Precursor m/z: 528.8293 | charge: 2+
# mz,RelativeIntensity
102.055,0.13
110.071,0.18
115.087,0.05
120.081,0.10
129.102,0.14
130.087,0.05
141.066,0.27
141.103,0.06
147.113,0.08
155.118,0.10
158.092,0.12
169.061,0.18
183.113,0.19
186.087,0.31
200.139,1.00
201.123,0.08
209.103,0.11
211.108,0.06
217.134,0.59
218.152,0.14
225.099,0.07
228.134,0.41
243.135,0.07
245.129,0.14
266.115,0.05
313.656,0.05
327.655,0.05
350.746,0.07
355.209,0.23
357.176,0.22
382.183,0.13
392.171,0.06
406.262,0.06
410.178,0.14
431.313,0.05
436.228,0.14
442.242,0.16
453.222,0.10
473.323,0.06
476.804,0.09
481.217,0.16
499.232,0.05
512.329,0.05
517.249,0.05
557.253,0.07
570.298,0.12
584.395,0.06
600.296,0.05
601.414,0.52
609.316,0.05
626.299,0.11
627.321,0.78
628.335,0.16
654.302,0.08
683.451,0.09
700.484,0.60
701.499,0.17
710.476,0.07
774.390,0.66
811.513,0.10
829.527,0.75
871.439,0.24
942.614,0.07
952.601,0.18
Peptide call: NLEVGIRKK
ID confidence: 0.99
Formula: C46H85N15O13 | Error: -1.0 ppm | Explained intensity: 39% | Cleavages seen: 6 of 8 | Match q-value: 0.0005 | Residues the ladder does not order: G5-I6, R7-K8
Fragment matches: 102.055 = immonium E, 129.102 = y1-H2O, 130.087 = y1-NH3, 147.113 = y1, 200.139 = a2, 211.108 = b2-NH3, 228.134 = b2, 350.746 = y6++, 357.176 = b3, 406.262 = y7-H2O++, 431.313 = y3, 584.395 = y5-NH3, 601.414 = y5, 609.316 = b6-NH3, 683.451 = y6-NH3, 700.484 = y6, 811.513 = y7-H2O, 829.527 = y7, 942.614 = y8

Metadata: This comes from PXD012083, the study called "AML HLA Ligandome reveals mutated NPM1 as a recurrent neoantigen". The sample analysed here came from Homo sapiens. Experimental condition: material: peripheral blood mononuclear cells; clinical group: acute myeloid leukemia; extract: HLA-bound peptides (immunoprecipitation). The analysis was done without digesting the sample with a protease. The experiment used HCD for fragmentation.